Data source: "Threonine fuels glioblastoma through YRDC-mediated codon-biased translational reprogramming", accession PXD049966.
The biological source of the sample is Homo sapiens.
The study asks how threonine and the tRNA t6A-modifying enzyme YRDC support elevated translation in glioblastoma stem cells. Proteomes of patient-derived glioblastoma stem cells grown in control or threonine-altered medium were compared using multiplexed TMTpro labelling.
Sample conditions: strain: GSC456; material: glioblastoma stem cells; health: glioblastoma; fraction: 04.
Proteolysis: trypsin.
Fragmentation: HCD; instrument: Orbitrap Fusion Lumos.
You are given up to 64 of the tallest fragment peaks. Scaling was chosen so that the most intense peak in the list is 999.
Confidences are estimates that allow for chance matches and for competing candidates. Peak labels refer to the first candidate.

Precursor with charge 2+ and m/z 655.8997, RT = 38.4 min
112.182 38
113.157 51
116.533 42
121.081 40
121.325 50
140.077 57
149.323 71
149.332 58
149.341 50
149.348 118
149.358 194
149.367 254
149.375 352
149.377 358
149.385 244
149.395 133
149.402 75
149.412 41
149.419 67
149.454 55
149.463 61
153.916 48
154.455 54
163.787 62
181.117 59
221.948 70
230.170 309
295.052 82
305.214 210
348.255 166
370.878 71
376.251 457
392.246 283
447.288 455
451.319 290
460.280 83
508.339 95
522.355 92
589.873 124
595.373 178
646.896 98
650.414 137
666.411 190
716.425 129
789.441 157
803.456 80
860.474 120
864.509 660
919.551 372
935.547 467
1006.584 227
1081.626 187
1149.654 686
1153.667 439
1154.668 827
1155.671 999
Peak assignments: y1 +K[TMTpro] 451.32, y2 +G 508.34, y3 +S 595.37, y4 +A 666.41, y6 +PT 864.51, y7 +A 935.55, b1 +[TMTpro]-A 376.25, b2 +A 447.29, b5 +PTA 716.43, b6 +S 803.46, b7 +G 860.47, a1 348.26, prec-H2O^2 646.90, cleaved tag 305.21
Candidate: [TMTpro]-AAPTASGK[TMTpro] 99%
Modifications: a TMTpro tag on the N-terminus and a TMTpro tag on K8 | Monoisotopic mass: 1309.7851 Da | Precursor mass error: -0.2 ppm | Source protein: G protein-regulated inducer of neurite outgrowth 1 (GPRIN1, Q7Z2K8) | Organism: Homo sapiens | Observed mass: 1309.785 Da | Stretches of unproven order: P3-T4